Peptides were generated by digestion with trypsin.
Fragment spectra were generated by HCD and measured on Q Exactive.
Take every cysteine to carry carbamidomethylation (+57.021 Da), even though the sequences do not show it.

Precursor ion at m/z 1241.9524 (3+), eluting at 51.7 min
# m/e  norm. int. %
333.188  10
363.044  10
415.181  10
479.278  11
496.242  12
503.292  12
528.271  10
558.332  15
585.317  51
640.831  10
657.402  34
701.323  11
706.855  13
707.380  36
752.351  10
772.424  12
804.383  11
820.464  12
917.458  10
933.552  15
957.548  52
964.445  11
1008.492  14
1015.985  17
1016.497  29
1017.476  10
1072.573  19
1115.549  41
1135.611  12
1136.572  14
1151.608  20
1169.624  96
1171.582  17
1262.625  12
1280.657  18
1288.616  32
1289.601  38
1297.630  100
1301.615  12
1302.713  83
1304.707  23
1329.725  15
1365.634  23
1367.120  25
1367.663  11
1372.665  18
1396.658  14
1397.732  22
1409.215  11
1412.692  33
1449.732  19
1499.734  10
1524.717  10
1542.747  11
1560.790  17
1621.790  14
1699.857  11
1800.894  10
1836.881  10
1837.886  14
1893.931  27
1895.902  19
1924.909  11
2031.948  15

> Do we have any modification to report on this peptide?
Yes, deamidation on N24.

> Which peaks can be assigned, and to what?
1169.624  y11
957.548  y9
585.317  y11++
657.402  y6
1412.692  b12
1397.732  y13
1151.608  y11-H2O
1072.573  y10
1280.657  y12-H2O
1171.582  b10
1560.790  y14
558.332  y5
1008.492  b9
1837.886  y16 iso1
706.855  b12++
772.424  y7
479.278  y9++
1409.215  y25++
1699.857  b15
1836.881  y16
528.271  b5
1800.894  b16
415.181  b4
1499.734  b13
640.831  y12-H2O++

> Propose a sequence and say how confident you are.
AVDEIIEHTYQISSLTSFEYVEPN[Deamidated]GKDVGINVR (0.99)